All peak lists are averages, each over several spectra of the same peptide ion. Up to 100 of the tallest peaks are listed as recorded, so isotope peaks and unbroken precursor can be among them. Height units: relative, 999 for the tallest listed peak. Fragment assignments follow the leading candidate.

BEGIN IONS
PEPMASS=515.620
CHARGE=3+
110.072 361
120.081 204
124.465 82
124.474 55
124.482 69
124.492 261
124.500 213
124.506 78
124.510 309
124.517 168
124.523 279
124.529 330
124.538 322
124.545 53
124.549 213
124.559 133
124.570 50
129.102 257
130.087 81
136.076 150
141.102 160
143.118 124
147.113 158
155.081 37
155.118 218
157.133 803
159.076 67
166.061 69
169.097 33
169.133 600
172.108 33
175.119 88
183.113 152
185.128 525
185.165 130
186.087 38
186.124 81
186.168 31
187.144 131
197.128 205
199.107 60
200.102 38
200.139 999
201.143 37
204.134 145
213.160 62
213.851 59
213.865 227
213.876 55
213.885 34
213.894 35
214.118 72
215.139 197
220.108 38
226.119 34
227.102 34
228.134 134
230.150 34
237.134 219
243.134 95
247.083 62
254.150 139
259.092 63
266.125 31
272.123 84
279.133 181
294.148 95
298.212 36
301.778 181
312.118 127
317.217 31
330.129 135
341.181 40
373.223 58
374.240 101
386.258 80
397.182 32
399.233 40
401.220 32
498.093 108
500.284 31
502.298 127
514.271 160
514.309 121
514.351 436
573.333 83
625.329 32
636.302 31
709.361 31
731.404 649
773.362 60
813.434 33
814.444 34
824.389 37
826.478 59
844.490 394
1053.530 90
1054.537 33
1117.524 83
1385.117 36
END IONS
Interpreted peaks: y(1) 147.11; y(2) 204.13; y(3) 317.22; y(4) 374.24; y(6) 502.30; y(7) 573.33; y(9) 731.40; y(10) 844.49; b(8) 814.44; y(1)-H2O 129.10; y(1)-NH3 130.09; y(2)-H2O 186.12; y(10)-H2O 826.48; b(4)-NH3 2+ 199.11
Candidate peptides:
* LDGKCAIITGAGAGIGK | 99%
Mods: none; Formula: C66H117N19O21S; Intensity explained: 16%; Cleavages seen: 8 of 16; Protein: 7alpha-hydroxysteroid dehydrogenase (hdhA, P0AET8); Taxon: Escherichia coli; Order not fixed by the main ion series: L1-I7, T9-G10, G12-A13

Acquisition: The origin of the sample is Escherichia coli. The experiment used HCD for fragmentation.